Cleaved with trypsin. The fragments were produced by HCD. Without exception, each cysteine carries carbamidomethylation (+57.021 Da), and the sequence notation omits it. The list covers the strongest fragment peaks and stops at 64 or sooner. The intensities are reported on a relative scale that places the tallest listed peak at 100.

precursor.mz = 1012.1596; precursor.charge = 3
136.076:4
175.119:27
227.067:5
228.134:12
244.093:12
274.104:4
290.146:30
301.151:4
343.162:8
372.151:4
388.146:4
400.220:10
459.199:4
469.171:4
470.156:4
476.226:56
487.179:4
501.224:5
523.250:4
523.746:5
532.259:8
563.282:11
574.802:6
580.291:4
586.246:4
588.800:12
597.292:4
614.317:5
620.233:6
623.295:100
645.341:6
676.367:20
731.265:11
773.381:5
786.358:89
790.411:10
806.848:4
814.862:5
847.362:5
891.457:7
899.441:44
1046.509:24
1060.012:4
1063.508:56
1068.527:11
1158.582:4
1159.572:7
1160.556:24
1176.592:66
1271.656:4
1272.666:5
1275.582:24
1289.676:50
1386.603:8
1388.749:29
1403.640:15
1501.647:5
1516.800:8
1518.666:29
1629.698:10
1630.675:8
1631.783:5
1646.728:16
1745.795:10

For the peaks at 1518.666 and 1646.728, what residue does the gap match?
The residue matching the gap of 128.062 is glutamine (Q), residue mass 128.059.

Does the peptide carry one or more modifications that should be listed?
No, none to report.

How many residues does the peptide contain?
25 residues in total.

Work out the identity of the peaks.
623.30 → y4+
786.36 → y5+
1176.59 → b11+
476.23 → y3+
1063.51 → b10+
1289.68 → b12+
899.44 → y6+
290.15 → y2+
1518.67 → y11+
1388.75 → b13+
175.12 → y1+
1275.58 → y9+
1160.56 → y8+
1046.51 → y7+
676.37 → b6+
1646.73 → y12+
1403.64 → y10+
228.13 → LN internal
244.09 → QD internal
588.80 → b11++
563.28 → b5+
1068.53 → b19++
400.22 → b4+
790.41 → b7+
1745.80 → y13+
1629.70 → y12-NH3+
343.16 → VQD internal
1386.60 → y10-NH3+
1516.80 → b14+
532.26 → b10++
891.46 → b8+
1159.57 → b11-NH3+
645.34 → b12++
1272.67 → b12-H2O+ M+1
523.75 → b10-NH3++
1501.65 → y11-NH3+
814.86 → y12-H2O++
773.38 → b7-NH3+
136.08 → Y immonium
1060.01 → b19-NH3++
580.29 → b11-NH3++
523.25 → b10-H2O++
388.15 → NTGD internal
301.15 → b3+
459.20 → y3-NH3+
1158.58 → b11-H2O+
1271.66 → b12-H2O+
487.18 → QDQD internal
274.10 → TGD internal
372.15 → QDQ internal

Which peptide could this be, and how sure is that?
KGDVYLNTGDLIVQDQDNFLYFWDR
Reliability: very strong, 99%
Lower-ranked matches: none in contention